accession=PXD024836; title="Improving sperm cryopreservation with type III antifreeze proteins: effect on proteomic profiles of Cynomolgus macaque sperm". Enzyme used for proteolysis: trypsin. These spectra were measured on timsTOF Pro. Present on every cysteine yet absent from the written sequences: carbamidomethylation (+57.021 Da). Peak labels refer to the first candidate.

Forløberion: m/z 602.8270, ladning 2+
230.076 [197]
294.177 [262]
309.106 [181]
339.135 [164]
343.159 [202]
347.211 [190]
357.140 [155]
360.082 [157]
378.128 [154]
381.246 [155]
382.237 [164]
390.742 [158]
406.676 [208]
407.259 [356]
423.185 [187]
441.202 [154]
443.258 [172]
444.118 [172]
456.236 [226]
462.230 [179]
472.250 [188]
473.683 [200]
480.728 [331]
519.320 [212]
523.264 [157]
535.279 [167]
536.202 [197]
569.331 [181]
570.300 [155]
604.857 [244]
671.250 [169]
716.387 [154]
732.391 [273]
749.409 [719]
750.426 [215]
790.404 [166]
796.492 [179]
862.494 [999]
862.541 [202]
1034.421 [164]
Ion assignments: 294.177 y2 +FK, 407.259 y3 +L, 749.409 y6 +NID, 862.494 y7 +I, 230.076 b2 +ND, 343.159 b3 +L, 456.236 b4 +I, 732.391 y6-NH3
Putative peptide: NDLINIDLFK (50%) or NDLINIDIFK (50%)
Leucine and isoleucine cannot be told apart here.
Measured neutral mass: 1203.639 Da